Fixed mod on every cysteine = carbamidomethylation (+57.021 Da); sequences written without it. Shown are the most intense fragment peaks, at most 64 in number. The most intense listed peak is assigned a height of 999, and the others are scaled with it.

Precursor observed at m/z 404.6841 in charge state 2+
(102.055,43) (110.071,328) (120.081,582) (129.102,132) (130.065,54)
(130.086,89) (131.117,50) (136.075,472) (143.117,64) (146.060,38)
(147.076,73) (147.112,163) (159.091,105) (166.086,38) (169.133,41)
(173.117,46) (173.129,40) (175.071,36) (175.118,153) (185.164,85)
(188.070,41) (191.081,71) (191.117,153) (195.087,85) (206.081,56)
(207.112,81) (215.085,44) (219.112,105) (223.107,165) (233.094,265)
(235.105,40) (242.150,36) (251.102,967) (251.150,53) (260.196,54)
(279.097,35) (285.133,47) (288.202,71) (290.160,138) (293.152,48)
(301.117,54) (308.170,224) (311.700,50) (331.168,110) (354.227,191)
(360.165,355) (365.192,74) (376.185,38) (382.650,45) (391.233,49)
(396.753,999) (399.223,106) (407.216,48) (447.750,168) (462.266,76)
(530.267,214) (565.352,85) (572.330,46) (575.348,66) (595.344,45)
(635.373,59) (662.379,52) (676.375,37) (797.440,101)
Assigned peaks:
| m/z | ion |
|---|---|
| 110.071 | imm(H) |
| 120.081 | imm(F) |
| 136.075 | imm(Y) |
| 166.086 | y1 |
| 223.107 | y2 |
| 251.102 | a2 |
| 279.097 | b2 |
| 308.170 | internal GIH |
| 360.165 | y3 |
| 365.192 | internal GIHG |
| 530.267 | y5 |
Match: DYGIHGF
How sure: 0.35
Close rivals: anything else, 0.65
Precursor neutral mass: 807.354 Da

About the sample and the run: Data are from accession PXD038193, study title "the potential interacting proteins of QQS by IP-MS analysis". Sample origin: Arabidopsis thaliana. Conditions of this sample: material: anthers; time: flower stage 12-15; genotype: wild type; extract: anti-FLAG immunoprecipitation. Proteins were cut into peptides with trypsin. Fragmentation was carried out by HCD, with LTQ as the instrument.